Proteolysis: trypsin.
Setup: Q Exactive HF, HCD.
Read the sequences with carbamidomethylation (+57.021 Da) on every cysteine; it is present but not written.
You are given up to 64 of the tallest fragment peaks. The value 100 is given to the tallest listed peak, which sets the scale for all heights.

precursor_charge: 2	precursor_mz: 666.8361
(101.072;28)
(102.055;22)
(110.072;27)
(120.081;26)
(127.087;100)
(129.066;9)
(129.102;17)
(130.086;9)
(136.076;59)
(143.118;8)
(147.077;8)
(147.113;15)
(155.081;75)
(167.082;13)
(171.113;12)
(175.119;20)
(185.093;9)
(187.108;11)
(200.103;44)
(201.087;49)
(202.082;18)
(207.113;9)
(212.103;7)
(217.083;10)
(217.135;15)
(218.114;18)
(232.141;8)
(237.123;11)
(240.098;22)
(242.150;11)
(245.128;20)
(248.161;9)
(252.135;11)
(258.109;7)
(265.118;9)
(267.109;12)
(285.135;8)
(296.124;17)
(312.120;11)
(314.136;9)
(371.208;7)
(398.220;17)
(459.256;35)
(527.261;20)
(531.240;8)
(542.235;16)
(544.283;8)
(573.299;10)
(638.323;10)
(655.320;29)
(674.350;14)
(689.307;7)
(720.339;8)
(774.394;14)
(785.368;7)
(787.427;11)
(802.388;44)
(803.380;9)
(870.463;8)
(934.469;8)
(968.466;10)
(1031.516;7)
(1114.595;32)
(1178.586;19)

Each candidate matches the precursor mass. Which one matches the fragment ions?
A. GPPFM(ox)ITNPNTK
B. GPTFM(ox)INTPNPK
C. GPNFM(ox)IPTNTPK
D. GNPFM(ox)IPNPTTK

Option A, GPPFM(ox)ITNPNTK. The b and y ions that match come to 11 for A, 4 for B, 5 for C and 3 for D.

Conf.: 99%
Peaks accounted for: y1 147.113, y2 248.161, y4 459.256, y5 573.299, y6 674.350, y7 787.427, y8 934.469, y10 1178.586, y11^2 638.323, b2 155.081, b3 252.135, y1-18 129.102, y1-17 130.086, y8-64 870.463, y10-64 1114.595, a2 127.087, internal PFM(ox)ITN 720.339, Imm-F 120.081